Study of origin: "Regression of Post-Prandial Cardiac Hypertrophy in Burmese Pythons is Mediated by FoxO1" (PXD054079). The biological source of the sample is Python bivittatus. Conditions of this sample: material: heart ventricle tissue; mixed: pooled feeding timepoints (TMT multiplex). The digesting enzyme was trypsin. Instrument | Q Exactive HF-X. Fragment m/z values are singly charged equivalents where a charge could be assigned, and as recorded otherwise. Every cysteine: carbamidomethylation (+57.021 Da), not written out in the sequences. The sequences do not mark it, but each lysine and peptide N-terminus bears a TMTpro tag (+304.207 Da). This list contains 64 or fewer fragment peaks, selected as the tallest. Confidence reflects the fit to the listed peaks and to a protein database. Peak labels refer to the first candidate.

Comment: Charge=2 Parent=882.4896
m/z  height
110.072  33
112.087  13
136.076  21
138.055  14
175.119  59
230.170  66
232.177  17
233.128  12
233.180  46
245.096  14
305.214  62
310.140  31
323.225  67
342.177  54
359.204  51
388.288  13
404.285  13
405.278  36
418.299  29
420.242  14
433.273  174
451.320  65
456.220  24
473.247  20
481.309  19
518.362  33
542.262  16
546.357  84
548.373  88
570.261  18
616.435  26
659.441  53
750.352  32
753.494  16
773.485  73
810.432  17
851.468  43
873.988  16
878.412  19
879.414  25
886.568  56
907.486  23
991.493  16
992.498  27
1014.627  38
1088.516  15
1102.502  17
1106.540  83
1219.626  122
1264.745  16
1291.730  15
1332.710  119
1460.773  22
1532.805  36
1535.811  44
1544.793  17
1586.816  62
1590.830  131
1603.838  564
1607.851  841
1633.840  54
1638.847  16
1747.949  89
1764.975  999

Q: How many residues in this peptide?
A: 12 residues long.

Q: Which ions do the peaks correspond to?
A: 175.12: y1; 359.20: y3; 473.25: y4; 750.35: y6; 878.41: y7; 991.49: y8; 433.27: b1; 546.36: b2; 659.44: b3; 773.49: b4; 886.57: b5; 1014.63: b6; 1291.73: b8; 342.18: y3-NH3; 456.22: y4-NH3; 570.26: y5-NH3; 1088.52: y9-NH3; 405.28: a1; 518.36: a2; 112.09: immonium R-NH3; 136.08: immonium Y; 305.21: cleaved tag

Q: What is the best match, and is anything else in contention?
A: QILNLQYNNPSR [99%]

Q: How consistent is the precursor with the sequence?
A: The computed m/z is 882.4898; the error is therefore -0.2 ppm.

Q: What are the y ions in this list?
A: y1, y3, y4, y6, y7 and y8.

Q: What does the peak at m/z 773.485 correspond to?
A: The signal at m/z 773.485 is annotated b4: the first 4 residues (QILN), charge 1+.

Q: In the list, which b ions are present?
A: b1, b2, b3, b4, b5, b6 and b8.